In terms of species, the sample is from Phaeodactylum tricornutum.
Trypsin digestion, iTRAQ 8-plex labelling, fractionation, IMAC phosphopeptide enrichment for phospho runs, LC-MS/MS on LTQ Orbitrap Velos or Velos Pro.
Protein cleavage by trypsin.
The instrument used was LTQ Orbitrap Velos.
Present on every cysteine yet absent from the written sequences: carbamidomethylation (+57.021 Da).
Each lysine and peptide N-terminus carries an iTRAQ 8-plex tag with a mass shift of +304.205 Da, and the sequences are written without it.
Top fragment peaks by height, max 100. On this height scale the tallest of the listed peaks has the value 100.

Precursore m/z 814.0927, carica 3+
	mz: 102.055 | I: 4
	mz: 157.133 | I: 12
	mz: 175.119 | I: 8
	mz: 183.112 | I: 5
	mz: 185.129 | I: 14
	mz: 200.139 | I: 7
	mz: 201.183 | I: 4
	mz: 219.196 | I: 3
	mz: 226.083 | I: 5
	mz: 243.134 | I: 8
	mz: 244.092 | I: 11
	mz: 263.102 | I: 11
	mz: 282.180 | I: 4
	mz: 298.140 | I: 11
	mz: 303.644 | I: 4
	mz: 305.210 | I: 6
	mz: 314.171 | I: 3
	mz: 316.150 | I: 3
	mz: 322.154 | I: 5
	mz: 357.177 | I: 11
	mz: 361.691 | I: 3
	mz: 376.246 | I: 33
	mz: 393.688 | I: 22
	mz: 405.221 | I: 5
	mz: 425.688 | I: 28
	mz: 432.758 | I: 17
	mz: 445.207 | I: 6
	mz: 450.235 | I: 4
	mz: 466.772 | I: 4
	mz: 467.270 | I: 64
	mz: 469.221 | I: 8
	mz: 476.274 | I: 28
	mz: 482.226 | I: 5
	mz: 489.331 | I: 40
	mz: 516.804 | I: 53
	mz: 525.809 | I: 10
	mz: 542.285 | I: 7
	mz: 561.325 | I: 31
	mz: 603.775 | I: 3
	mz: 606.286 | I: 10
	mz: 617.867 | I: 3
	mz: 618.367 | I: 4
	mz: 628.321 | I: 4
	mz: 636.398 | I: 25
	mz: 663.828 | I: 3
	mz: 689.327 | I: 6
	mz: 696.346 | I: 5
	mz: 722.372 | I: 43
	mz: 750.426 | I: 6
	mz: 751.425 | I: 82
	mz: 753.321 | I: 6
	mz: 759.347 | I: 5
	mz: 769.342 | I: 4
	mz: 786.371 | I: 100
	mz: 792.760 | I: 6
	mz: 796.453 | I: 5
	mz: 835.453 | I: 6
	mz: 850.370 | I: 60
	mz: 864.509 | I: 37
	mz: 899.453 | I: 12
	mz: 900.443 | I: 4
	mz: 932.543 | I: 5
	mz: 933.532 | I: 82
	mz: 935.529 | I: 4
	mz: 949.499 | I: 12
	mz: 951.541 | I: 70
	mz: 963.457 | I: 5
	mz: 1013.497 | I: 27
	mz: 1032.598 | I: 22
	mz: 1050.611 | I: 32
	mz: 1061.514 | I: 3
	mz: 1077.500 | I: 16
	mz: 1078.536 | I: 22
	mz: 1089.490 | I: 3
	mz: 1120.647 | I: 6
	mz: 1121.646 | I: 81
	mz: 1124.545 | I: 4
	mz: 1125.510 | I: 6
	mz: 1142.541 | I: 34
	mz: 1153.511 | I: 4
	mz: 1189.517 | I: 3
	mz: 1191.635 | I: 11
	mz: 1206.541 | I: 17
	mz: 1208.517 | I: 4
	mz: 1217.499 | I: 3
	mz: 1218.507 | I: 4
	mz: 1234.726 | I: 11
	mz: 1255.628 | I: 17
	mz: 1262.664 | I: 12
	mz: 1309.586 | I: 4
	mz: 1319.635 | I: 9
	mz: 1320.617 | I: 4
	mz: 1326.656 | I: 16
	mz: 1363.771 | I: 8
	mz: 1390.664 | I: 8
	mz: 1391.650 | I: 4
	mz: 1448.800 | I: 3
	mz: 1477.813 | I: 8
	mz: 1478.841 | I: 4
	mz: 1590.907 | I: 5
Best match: ALFDLSVAIENLPM[+15.9949]HFM[+15.9949]R
Confidence in the match: 99%
Chemical formula: C103[13C]7H174N27[15N]O30S2 | Theoretical neutral mass: 2439.2597 Da | Share of listed intensity explained: 70% | Species: Phaeodactylum tricornutum | Neutral mass: 2439.256 Da
Labelled peaks: {"immonium E": 102.055, "AI-CO internal": 157.133, "y1": 175.119, "AI internal": 185.129, "EN-H2O internal": 226.083, "IE internal": 243.134, "EN internal": 244.092, "FD internal": 263.102, "DLS-H2O internal": 298.140, "y4++": 303.644, "whole tag": 305.210, "AIE internal": 314.171, "DLS internal": 316.150, "y2": 322.154, "IEN internal": 357.177, "b1": 376.246, "y6-CH4SO++": 393.688, "y3-CH4SO": 405.221, "y6++": 425.688, "y3": 469.221, "y7++": 482.226, "b2": 489.331, "y4-CH4SO": 542.285, "y9++": 603.775, "y4": 606.286, "b3": 636.398, "b4": 751.425, "y5": 753.321, "y6-CH4SO": 786.371, "precursor-CH4SO+++": 792.760, "y6": 850.370, "b5": 864.509, "y7-CH4SO": 899.453, "b6-H2O": 933.532, "b6": 951.541, "y7": 963.457, "y8-CH4SO": 1013.497, "b7-H2O": 1032.598, "b7": 1050.611, "y8": 1077.500, "b8": 1121.646, "y9-CH4SO": 1142.541, "y9-NH3": 1189.517, "y9": 1206.541, "b9": 1234.726, "y10-CH4SO": 1255.628, "y10": 1319.635, "y11-CH4SO": 1326.656, "b10": 1363.771, "y11": 1390.664, "b11": 1477.813, "b12": 1590.907}